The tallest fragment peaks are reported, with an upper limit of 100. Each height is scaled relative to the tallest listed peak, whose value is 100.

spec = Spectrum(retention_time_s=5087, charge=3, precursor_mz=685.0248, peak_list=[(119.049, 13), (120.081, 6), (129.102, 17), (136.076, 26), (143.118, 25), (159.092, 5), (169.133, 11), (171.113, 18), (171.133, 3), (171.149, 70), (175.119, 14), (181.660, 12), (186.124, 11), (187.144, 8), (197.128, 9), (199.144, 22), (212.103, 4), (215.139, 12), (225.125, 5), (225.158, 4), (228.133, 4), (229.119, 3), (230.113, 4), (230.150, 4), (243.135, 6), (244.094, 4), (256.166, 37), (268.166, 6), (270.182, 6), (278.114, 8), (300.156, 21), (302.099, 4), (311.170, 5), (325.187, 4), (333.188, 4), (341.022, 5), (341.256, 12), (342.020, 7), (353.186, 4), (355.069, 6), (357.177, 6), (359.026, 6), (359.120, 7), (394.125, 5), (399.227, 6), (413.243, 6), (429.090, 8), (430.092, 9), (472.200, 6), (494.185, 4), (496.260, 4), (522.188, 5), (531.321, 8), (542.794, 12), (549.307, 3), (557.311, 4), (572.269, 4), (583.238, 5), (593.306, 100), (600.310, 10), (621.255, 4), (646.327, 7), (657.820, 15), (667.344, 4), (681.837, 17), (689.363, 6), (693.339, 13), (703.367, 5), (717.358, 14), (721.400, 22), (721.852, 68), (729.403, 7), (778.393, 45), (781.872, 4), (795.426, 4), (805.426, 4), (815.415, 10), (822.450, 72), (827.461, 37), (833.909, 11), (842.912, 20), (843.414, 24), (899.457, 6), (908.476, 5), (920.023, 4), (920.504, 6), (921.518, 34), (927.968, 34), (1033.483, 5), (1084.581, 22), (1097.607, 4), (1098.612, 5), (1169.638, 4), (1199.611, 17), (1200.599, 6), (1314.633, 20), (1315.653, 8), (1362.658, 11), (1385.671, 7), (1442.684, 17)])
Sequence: VVGLELGADDYVTKPYSAR [very high]
Modifications: none | Theoretical neutral mass: 2052.0528 Da | Precursor error: -0.1 ppm | Matched intensity: 68% | Cleavages seen: 15 of 18 | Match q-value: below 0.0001 | From protein: Sensory transduction protein RegX3 (regX3, P9WGL9) | Protein's organism: Mycobacterium tuberculosis | Precursor neutral mass: 2052.053 Da | Residues the ladder does not order: P15-Y16, S17-A18
Peaks accounted for: 136.076 Imm-Y, 143.118 internal GL-CO, 171.113 internal GL, 171.149 a2, 175.119 y1, 199.144 b2, 215.139 internal LE-CO, 225.125 internal LE-H2O, 230.150 internal TK, 243.135 internal LE, 244.094 internal GAD, 256.166 b3, 270.182 internal VGL, 300.156 internal GLE, 302.099 internal ADD, 333.188 y3, 357.177 internal LGAD, 359.120 internal GADD, 394.125 internal DDY, 399.227 internal VGLE, 413.243 internal GLEL, 542.794 y9²⁺, 593.306 y5, 600.310 y10²⁺, 657.820 y11²⁺, 693.339 y12²⁺, 721.400 y6, 721.852 y13²⁺, 778.393 y14²⁺, 805.426 y7-NH3, 822.450 y7, 833.909 y15-H2O²⁺, 842.912 y15²⁺, 843.414 y15²⁺+i, 899.457 y16²⁺, 921.518 y8, 927.968 y17²⁺, 1084.581 y9, 1199.611 y10, 1314.633 y11, 1385.671 y12, 1442.684 y13

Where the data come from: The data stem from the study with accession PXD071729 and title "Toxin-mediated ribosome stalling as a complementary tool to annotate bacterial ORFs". Taxonomy: Mycobacterium tuberculosis H37Rv. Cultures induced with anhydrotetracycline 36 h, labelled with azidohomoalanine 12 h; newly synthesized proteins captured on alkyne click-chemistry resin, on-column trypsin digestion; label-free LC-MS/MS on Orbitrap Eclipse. The proteins had been digested by trypsin. The mass spectrometer used for acquisition was Orbitrap Eclipse.